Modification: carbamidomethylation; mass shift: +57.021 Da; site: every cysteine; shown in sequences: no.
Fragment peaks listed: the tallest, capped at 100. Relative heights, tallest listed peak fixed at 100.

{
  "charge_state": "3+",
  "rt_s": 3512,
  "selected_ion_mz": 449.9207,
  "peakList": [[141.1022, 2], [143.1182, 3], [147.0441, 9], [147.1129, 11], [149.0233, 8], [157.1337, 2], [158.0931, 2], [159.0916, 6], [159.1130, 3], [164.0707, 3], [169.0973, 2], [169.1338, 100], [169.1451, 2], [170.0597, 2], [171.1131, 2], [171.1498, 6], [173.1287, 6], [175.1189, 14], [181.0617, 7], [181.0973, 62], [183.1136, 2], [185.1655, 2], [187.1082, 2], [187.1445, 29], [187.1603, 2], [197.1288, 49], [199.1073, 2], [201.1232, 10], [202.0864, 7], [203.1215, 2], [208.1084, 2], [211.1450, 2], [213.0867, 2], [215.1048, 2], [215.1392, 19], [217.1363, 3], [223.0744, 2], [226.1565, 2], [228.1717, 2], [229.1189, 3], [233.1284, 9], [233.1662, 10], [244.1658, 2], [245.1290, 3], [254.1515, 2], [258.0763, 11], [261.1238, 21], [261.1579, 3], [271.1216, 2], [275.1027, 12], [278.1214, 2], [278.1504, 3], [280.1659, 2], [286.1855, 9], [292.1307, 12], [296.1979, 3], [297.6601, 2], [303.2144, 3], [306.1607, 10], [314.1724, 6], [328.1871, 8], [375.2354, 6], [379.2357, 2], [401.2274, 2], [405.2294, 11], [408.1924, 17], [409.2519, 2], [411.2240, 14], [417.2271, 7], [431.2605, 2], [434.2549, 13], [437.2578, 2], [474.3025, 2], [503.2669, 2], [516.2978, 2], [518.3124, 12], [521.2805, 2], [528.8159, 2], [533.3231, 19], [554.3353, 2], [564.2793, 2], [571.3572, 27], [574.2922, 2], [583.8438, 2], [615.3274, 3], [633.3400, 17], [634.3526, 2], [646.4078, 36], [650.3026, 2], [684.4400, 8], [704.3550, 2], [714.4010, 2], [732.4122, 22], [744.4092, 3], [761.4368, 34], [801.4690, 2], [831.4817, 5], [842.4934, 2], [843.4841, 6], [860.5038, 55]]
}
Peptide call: YQPVVDIVMRK
Match confidence: firm, 99%
Formula: C61H102N16O16S
Calculated monoisotopic mass: 1346.7380 Da
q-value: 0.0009
Taxon: Equus caballus
Identified fragments: y1 at 147.1129, b2-NH3 at 275.1027, y2-NH3 at 286.1855, b2 at 292.1307, internal-PVV at 296.1979, y2 at 303.2144, internal-VVD at 314.1724, internal-VDI at 328.1871, internal-PVVD at 411.2240, y3-NH3 at 417.2271, y3 at 434.2549, y4-NH3 at 516.2978, y9++ at 528.8159, y4 at 533.3231, y10-H2O++ at 583.8438, y5 at 646.4078, y6-NH3 at 744.4092, y6 at 761.4368, y7-H2O at 842.4934, y7-NH3 at 843.4841, y7 at 860.5038

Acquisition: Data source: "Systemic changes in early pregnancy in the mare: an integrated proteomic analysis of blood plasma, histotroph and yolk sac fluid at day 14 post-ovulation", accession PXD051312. Taxon: Equus caballus. The digestion used trypsin. The spectra were recorded with HCD fragmentation.